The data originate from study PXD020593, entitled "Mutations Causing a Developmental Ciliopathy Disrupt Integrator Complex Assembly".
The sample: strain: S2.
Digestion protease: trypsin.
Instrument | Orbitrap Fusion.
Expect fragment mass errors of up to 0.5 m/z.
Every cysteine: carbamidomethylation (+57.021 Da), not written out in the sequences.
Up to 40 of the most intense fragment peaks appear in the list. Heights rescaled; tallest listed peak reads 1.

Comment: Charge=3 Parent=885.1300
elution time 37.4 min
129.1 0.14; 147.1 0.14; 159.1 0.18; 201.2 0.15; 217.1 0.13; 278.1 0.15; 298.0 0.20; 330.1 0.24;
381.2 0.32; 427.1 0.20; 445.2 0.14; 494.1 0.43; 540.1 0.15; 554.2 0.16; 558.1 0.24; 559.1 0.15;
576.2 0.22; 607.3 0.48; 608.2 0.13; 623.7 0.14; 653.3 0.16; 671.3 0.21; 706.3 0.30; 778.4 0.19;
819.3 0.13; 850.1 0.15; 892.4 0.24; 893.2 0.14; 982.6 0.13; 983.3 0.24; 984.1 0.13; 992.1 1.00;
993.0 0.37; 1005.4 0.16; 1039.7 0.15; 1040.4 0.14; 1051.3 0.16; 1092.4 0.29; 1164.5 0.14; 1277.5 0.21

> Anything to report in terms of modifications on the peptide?
None.

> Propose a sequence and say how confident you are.
EVSELLPPDAILVGQSLNSDLNAMK
Probability correct: 99%

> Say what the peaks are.
129.1 -> y1-18; 147.1 -> y1; 278.1 -> y2; 298.0 -> b3-18; 427.1 -> b4-18; 445.2 -> b4; 540.1 -> b5-18; 558.1 -> b5; 576.2 -> y5; 653.3 -> b6-18; 671.3 -> b6; 778.4 -> y7; 892.4 -> y8; 893.2 -> y8 iso1; 992.1 -> y19^2; 1005.4 -> y9; 1039.7 -> b20^2 or y20-18^2; 1051.3 -> b10; 1092.4 -> y10; 1164.5 -> b11; 1277.5 -> y12 or b12

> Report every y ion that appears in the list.
y1, y2, y5, y7, y8, y9, y10 and y19.

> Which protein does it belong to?
LD29573p (Rexo5, Q9VRX7, Drosophila melanogaster), residues 425 to 449.